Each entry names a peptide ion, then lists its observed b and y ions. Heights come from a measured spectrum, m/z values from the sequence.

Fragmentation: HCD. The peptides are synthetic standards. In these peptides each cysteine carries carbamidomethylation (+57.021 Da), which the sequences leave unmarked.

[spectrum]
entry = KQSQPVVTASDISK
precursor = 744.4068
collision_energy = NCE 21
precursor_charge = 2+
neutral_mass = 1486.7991
147.113:0.048 y(1)
234.145:0.299 y(2)
257.161:0.075 b(2)
347.229:0.215 y(3)
472.251:0.352 b(4)
620.325:0.069 y(6)
671.354:0.223 b(13)++
680.359:0.869 y(13)++
721.373:0.338 y(7)
767.441:0.102 b(7)
868.489:0.080 b(8)
1016.562:1.000 y(10)
1141.585:0.267 b(11)
1231.653:0.602 y(12)
1254.669:0.204 b(12)
1359.711:0.119 y(13)

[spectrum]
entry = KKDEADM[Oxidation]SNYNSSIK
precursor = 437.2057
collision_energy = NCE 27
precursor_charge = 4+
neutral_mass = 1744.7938
129.102:0.252 b(2)++
147.113:0.388 y(1)
217.634:0.046 y(4)++
257.197:0.016 b(2)
260.197:0.295 y(2)
274.656:0.020 y(5)++
278.794:0.049 b(7)+++
286.656:0.033 b(5)++
307.804:0.014 b(8)+++
344.169:0.342 b(6)++
345.819:0.028 b(9)+++
347.229:0.288 y(3)
356.187:0.107 y(6)++
372.224:0.022 b(3)
400.173:0.059 b(10)+++
417.687:0.406 b(7)++
434.261:1.000 y(4)
461.203:0.182 b(8)++
467.198:0.028 b(12)+++
501.267:0.026 b(4)
518.224:0.661 b(9)++
548.304:0.879 y(5)
572.304:0.074 b(5)
599.756:0.270 b(10)++
656.777:0.036 b(11)++
687.331:0.114 b(6)
711.367:0.340 y(6)
825.410:0.038 y(7)
834.366:0.052 b(7)
921.398:0.019 b(8)
1035.441:0.028 b(9)

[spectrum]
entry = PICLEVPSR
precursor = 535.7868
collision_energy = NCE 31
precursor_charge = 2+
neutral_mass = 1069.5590
175.119:0.052 y(1)
211.144:0.362 b(2)
359.204:0.181 y(3)
371.175:0.259 b(3)
430.718:0.089 y(7)++
458.272:0.182 y(4)
484.259:0.071 b(4)
487.260:0.052 y(8)++
587.315:0.285 y(5)
613.301:0.064 b(5)
700.399:0.339 y(6)
712.370:0.056 b(6)
860.429:1.000 y(7)
973.514:0.139 y(8)

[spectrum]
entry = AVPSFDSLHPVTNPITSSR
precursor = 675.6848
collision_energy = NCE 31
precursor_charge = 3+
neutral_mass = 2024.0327
171.113:0.203 b(2)
175.119:0.087 y(1)
262.151:0.021 y(2)
330.687:0.118 y(6)++
349.183:0.052 y(3)
387.709:0.019 y(7)++
450.231:0.188 y(4)
536.293:0.293 y(10)++
563.315:0.041 y(5)
604.823:0.172 y(11)++
660.367:0.401 y(6)
661.365:0.122 y(12)++
704.881:0.096 y(13)++
762.394:0.115 y(14)++
774.410:0.118 y(7)
835.928:0.351 y(15)++
875.458:0.396 y(8)
879.444:0.597 y(16)++
927.971:0.560 y(17)++
974.527:0.075 y(9)
1071.579:1.000 y(10)
1208.638:0.115 y(11)
1408.754:0.014 y(13)

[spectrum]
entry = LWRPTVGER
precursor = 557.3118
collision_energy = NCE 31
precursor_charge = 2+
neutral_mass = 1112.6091
175.119:0.528 y(1)
300.171:0.177 b(2)
329.680:0.023 y(6)++
361.183:0.020 y(3)
407.730:0.119 y(7)++
456.272:0.356 b(3)
500.770:0.036 y(8)++
561.299:0.018 y(5)
654.372:0.023 b(5)
658.352:1.000 y(6)
753.441:0.111 b(6)
810.462:0.079 b(7)
939.505:0.469 b(8)